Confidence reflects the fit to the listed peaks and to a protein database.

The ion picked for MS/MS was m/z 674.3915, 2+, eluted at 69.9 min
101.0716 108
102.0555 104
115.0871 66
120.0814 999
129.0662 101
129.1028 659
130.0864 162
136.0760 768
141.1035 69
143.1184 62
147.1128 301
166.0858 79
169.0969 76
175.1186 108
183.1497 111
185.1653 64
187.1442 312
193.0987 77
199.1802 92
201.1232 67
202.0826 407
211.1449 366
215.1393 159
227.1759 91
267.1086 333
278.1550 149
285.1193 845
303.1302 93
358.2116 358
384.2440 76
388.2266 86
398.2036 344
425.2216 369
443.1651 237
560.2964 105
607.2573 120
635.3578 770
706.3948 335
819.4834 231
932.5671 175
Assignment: NSTLIIAPLFMK, 0.99
PTMs: none | Formula: C63H106N14O16S | Precursor neutral mass: 1346.768 Da
Explained peaks:
101.0716 108 unknown
102.0555 104 unknown
115.0871 66 unknown
120.0814 999 imm. F
129.0662 101 unknown
129.1028 659 y1-H2O
130.0864 162 y1-NH3
136.0760 768 unknown
141.1035 69 AP-CO internal
143.1184 62 unknown
147.1128 301 y1
166.0858 79 unknown
169.0969 76 AP internal
175.1186 108 unknown
183.1497 111 PL-CO internal
185.1653 64 unknown
187.1442 312 TL-CO internal
193.0987 77 unknown
199.1802 92 LI-CO internal
201.1232 67 unknown
202.0826 407 b2
211.1449 366 PL internal
215.1393 159 TL internal
227.1759 91 LI internal
267.1086 333 unknown
278.1550 149 y2
285.1193 845 b3-H2O
303.1302 93 b3
358.2116 358 PLF internal
384.2440 76 unknown
388.2266 86 unknown
398.2036 344 b4-H2O
425.2216 369 y3
443.1651 237 unknown
560.2964 105 unknown
607.2573 120 unknown
635.3578 770 y5
706.3948 335 y6
819.4834 231 y7
932.5671 175 y8

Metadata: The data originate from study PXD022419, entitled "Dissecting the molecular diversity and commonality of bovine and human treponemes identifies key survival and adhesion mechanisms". The sample: material: cell pellet. The enzyme used for digestion was trypsin. Data acquired on Q Exactive.